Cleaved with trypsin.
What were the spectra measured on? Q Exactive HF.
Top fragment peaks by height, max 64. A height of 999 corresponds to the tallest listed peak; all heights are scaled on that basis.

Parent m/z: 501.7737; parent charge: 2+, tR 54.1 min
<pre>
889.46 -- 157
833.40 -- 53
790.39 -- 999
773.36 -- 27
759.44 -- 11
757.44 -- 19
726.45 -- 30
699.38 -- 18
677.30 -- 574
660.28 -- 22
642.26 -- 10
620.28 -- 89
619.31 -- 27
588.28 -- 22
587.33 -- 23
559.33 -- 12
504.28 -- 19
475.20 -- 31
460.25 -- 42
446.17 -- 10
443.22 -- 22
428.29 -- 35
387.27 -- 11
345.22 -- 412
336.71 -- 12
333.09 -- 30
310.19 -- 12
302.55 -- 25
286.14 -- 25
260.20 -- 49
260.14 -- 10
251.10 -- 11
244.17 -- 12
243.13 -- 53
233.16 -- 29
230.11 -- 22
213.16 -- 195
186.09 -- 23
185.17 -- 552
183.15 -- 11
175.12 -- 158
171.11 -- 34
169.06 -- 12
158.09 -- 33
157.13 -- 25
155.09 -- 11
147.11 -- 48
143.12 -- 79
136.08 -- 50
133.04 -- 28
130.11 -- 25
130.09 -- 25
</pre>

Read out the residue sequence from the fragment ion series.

Since the precursor at m/z 501.7737 has charge 2+, its neutral mass is 1001.533 Da.

The y series goes from the C-terminus, and its starting value is water plus a proton (19.018):
y1 175.12: +156.10 = R
y3 345.22: +170.10 = a gap, perhaps A + V, or G + L/I
y4 460.25: +115.03 = D
y5 620.28: +160.03 = C(+57.02)
y6 677.30: +57.02 = G
y7 790.39: +113.09 = L/I
y8 889.46: +99.07 = V
MH+ minus the last y ion: 113.08 = L/I

So far the sequence reads LVLGC(cam)D[170.10 Da]R, with masses in place of the unread parts. Any L could be I.

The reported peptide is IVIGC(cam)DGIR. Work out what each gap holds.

GI weighs 170.106, for the gap of 170.10.
Peptide mass: 1001.533 Da (calculated).

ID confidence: 0.99
Peak identities: 790.39 (y7), 677.30 (y6), 185.17 (a2), 345.22 (y3), 213.16 (b2), 175.12 (y1), 889.46 (y8), 620.28 (y5), 143.12 (IG-CO internal), 460.25 (y4), 171.11 (IG internal), 158.09 (y1-NH3), 333.09 (GC(cam)D internal), 133.04 (imm. C(cam)), 773.36 (y7-NH3), 286.14 (DGI internal), 660.28 (y6-NH3), 443.22 (y4-NH3), 446.17 (IGC(cam)D internal)